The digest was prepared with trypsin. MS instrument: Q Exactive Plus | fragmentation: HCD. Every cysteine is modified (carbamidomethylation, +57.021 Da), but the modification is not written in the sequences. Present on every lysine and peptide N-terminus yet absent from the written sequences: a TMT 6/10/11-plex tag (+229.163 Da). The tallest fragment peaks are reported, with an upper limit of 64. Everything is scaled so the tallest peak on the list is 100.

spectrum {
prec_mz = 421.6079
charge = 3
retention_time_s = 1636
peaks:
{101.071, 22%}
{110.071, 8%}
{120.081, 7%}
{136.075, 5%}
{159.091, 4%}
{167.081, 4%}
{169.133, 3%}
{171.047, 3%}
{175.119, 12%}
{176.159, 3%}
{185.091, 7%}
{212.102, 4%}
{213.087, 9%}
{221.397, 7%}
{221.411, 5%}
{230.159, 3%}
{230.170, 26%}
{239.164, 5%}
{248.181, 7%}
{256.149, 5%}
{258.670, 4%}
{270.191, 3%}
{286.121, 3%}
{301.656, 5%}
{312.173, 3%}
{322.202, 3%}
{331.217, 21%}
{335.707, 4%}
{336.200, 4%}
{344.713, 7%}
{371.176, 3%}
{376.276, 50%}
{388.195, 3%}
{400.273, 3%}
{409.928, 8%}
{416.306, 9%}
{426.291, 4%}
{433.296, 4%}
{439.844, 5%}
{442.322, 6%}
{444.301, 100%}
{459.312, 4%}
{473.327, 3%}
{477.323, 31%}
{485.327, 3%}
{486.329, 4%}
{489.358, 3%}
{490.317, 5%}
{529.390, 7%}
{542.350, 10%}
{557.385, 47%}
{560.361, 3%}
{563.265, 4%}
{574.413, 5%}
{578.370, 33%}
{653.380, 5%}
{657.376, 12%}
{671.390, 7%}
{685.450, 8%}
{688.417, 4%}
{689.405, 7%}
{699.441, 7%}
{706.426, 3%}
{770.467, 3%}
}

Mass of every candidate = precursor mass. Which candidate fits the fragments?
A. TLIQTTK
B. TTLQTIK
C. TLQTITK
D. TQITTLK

A, which is TLIQTTK. b and y ions matched: 9 for A, 3 for B, 5 for C and 3 for D.

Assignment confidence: 99%
Interpreted peaks:
Q immonium	101.07
y2-18(2+)	230.16
cleaved tag	230.17
y2(2+)	239.16
b1	331.22
y4-18(2+)	344.71
y1	376.28
a2	416.31
b2-18	426.29
b2	444.30
y2-18	459.31
y2	477.32
a3	529.39
b3	557.39
y3-18	560.36
y3	578.37
b4	685.45
y4-18	688.42
y4-17	689.41
y4	706.43